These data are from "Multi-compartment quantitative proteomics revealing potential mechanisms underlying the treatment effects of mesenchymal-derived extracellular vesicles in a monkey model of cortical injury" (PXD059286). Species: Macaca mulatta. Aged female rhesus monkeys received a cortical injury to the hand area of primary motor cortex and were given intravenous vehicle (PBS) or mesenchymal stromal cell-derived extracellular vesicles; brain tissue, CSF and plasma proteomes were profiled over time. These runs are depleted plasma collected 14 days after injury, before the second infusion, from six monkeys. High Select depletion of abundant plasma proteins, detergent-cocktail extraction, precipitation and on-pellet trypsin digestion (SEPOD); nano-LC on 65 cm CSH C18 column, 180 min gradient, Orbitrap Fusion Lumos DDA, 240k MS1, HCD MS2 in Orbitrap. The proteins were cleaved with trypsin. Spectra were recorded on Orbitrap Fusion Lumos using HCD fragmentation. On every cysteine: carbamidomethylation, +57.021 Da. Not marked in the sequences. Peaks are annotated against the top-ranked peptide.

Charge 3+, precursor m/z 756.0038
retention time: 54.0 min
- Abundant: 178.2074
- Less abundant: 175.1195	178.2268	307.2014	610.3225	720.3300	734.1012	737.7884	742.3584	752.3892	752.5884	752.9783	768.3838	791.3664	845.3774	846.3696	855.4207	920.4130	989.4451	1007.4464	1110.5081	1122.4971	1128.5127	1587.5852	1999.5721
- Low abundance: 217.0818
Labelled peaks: 610.3225 [y5] | 768.3838 [y7 +GT] | 855.4207 [y8 +S] | 1128.5127 [y11 +GSE] | 720.3300 [b6] | 791.3664 [b7 +A] | 920.4130 [b8 +E] | 1007.4464 [b9 +S] | 1110.5081 [y11-H2O] | 989.4451 [b9-H2O] | 217.0818 [int SE]
ID: REFASEAESMGSESGTFTNTK 90%
PTMs: none | Monoisotopic mass: 2264.9856 Da | Error: +1.8 ppm | Intensity explained: 44% | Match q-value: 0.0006 | Peptide ends: one end was not made by the enzyme | Residues whose order the peaks leave open: R1-E6, G11-E13, G15-T16, F17-K21